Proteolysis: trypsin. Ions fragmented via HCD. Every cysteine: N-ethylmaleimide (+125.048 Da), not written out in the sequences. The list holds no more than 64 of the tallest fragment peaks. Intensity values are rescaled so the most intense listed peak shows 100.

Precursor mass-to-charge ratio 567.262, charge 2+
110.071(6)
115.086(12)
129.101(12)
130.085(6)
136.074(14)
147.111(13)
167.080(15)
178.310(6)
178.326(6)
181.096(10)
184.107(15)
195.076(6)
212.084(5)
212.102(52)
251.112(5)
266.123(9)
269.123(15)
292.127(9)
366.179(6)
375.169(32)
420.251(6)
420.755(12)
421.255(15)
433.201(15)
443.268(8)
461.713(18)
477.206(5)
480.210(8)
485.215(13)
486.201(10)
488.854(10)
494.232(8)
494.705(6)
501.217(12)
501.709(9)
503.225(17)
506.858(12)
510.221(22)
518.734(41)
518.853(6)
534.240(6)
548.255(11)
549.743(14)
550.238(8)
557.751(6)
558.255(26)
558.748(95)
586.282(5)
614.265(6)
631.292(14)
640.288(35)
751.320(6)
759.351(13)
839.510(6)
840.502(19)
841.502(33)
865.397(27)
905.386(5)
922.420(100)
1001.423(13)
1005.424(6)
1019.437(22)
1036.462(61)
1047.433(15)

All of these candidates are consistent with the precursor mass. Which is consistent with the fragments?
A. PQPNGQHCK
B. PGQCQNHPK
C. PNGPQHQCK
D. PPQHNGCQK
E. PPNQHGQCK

C - PNGPQHQCK.

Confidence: firm
Ion assignments:
110.07,immonium H
129.10,y1-H2O
130.09,y1-NH3
147.11,y1
184.11,a2
195.08,b2-NH3
212.10,b2
251.11,b3-H2O
266.12,int QH
269.12,b3
366.18,b4
375.17,y2
433.20,y6++
461.71,y7++
477.21,b5-NH3
485.22,y3-H2O
486.20,y3-NH3
494.23,b5
503.23,y3
510.22,y8-NH3++
518.73,y8++
558.26,parent-H2O++
558.75,parent-NH3++
614.27,b6-NH3
631.29,b6
640.29,y4
751.32,y5-NH3
759.35,b7
865.40,y6
905.39,y7-NH3
922.42,y7
1019.44,y8-NH3
1036.46,y8